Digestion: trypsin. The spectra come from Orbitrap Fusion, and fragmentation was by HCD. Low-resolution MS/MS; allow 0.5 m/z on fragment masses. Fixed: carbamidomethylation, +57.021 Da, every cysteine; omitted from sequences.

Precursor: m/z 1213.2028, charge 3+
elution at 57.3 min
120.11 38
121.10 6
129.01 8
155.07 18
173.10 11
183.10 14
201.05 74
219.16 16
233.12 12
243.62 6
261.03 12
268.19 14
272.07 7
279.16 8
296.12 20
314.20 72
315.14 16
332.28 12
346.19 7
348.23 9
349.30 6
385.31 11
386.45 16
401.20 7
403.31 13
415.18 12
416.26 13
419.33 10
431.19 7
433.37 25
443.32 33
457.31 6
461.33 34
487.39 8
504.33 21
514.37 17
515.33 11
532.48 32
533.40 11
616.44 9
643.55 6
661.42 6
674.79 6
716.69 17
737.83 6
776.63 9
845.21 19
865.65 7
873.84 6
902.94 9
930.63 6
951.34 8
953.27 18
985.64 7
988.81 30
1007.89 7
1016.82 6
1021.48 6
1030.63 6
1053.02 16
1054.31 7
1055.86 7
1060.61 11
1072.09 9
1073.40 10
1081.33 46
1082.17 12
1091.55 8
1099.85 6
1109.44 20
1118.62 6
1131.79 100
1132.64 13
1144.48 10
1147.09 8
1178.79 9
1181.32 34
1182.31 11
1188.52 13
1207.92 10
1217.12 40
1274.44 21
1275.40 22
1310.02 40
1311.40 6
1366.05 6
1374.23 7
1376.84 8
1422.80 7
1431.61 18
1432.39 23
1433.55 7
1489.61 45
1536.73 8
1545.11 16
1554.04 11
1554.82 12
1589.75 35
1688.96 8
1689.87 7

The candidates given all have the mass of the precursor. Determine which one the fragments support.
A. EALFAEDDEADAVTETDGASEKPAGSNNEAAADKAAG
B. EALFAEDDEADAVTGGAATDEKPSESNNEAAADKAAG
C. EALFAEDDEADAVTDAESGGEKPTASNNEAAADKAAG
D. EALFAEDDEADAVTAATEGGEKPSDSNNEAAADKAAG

EALFAEDDEADAVTGGAATDEKPSESNNEAAADKAAG, candidate B.

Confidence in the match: 99%
Interpreted peaks:
120.11	immonium F
173.10	a2
183.10	b2-H2O
201.05	b2
296.12	b3-H2O
314.20	b3
346.19	y4
433.37	a4
443.32	b4-H2O or y5-H2O
461.33	y5 or b4
504.33	a5
514.37	b5-H2O or y6-H2O
532.48	y6 or b5
661.42	b6
716.69	y15++
776.63	b7
845.21	y17++
953.27	y19++
988.81	y20++
1072.09	y23-H2O++
1073.40	b10-H2O
1081.33	y23++
1091.55	b10
1118.62	y12
1131.79	y24++
1181.32	y25++
1188.52	b11-H2O or b36+++
1274.44	y27++
1310.02	y28++
1374.23	y29++
1376.84	b13
1422.80	y30-H2O++
1431.61	y15 or y30++
1489.61	y31++
1554.04	y32++ or b31++
1688.96	y17
1689.87	y17 iso1